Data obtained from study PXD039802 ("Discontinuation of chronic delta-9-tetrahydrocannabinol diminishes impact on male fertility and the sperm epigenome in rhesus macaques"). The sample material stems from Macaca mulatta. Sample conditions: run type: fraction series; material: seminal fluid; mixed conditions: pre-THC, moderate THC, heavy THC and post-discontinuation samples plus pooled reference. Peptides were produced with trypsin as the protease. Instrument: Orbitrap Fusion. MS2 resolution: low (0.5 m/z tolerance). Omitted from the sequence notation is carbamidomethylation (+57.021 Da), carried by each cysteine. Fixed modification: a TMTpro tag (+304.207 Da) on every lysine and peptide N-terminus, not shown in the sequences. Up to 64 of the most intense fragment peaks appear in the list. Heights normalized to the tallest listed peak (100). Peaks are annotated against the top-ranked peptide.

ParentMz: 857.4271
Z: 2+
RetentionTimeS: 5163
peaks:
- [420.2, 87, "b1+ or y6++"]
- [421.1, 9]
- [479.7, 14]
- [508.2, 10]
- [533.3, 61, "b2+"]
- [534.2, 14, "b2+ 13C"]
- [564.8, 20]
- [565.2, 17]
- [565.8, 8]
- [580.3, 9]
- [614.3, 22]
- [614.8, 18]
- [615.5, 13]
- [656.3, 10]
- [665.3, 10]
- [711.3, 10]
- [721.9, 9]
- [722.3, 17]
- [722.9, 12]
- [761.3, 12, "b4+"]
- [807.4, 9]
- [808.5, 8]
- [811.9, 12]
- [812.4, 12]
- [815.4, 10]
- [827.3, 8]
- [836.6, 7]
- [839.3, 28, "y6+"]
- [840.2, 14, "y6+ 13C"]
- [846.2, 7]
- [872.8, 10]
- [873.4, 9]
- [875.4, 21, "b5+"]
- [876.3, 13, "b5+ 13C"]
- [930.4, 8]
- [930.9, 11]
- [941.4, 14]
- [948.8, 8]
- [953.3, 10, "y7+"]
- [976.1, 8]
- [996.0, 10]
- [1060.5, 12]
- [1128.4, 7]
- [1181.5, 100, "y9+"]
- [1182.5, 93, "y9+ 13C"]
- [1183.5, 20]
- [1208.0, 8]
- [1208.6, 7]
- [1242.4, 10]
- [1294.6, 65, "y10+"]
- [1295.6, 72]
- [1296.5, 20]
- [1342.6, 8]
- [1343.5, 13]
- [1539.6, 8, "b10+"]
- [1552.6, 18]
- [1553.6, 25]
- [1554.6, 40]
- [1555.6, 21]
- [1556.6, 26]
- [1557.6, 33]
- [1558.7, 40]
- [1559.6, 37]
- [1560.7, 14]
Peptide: DIPMNPMCIYR [98%]
Molecular formula: C68[13C]7H121N17[15N]2O20S3
Calculated mass: 1712.8373 Da
Error: +1.4 ppm
Matched intensity: 40%
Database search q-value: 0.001
Measured neutral mass: 1712.840 Da